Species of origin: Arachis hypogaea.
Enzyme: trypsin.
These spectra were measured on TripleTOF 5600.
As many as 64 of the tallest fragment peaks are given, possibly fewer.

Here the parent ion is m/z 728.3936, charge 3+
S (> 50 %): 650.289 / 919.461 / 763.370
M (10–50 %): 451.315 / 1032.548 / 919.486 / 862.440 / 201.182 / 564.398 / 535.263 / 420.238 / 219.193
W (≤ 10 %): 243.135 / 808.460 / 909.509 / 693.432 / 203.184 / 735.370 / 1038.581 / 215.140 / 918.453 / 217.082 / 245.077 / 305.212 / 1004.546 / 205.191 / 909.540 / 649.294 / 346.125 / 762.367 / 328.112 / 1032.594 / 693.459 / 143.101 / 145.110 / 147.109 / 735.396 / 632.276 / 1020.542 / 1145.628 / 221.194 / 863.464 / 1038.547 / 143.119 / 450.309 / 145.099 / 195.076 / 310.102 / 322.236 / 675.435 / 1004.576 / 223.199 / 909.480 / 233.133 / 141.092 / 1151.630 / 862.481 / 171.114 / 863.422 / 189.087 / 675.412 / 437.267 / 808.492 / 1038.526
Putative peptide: [iTRAQ8plex]-DDDIVGILETDEIK[iTRAQ8plex]
How sure: confident
Competing matches: n/a
Mods: an iTRAQ 8-plex tag on the N-terminus and an iTRAQ 8-plex tag on K14
Calculated mass: 2182.1830 Da
Explained intensity: 71%
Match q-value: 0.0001
Residues the ladder does not order: none
Ion assignments: 650.289 b3 | 919.461 b6 | 763.370 b4 | 451.315 y1 | 1032.548 b7 | 862.440 b5 | 564.398 y2 | 535.263 b2 | 420.238 b1 | 808.460 y4 | 909.509 y5 | 693.432 y3 | 217.082 int(TD) | 245.077 int(DE) | 305.212 whole tag | 1004.546 a7 | 346.125 int(ETD) | 328.112 int(ETD-H2O) | 632.276 b3-H2O | 1020.542 y6-H2O | 1145.628 b8 | 1038.547 y6 | 675.435 y3-H2O | 1151.630 y7 | 189.087 int(TD-CO)